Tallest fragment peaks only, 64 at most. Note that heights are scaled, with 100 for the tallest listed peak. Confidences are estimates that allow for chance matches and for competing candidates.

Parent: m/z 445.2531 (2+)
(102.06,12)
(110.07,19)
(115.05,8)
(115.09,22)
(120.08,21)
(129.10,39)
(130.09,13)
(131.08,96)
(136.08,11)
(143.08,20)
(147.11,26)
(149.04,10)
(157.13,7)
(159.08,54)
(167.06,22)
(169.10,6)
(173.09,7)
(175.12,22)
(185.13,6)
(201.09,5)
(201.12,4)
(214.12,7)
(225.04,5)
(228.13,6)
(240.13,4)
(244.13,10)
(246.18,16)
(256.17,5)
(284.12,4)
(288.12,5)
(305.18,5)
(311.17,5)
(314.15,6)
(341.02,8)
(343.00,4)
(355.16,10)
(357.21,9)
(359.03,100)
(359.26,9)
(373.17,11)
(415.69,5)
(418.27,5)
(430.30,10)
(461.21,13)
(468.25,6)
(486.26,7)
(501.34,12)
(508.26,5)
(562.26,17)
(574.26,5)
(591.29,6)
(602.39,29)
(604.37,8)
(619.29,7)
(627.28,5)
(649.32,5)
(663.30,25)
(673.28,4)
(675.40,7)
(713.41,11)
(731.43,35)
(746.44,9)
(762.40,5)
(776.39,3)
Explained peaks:
- imm E, 102.06
- y1-H2O, 129.10
- y1-NH3, 130.09
- a2, 131.08
- y1, 147.11
- b2, 159.08
- int. TAA, 244.13
- y2, 246.18
- int. AAL, 256.17
- b3, 288.12
- y7-H2O^2, 357.21
- y3, 359.26
- int. AETA, 373.17
- y4, 430.30
- y5, 501.34
- y6, 602.39
- y7-H2O, 713.41
- y7, 731.43
Putative IDs:
- SAETAALVK	99%
PTMs: none | Theoretical neutral mass: 888.4916 Da | Precursor error: +0.0 ppm | Intensity explained: 45% | Backbone bonds with an ion: 7 of 8 | Stretches of unproven order: S1-A2

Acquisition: The proteins were cleaved with trypsin. Instrument | Q Exactive.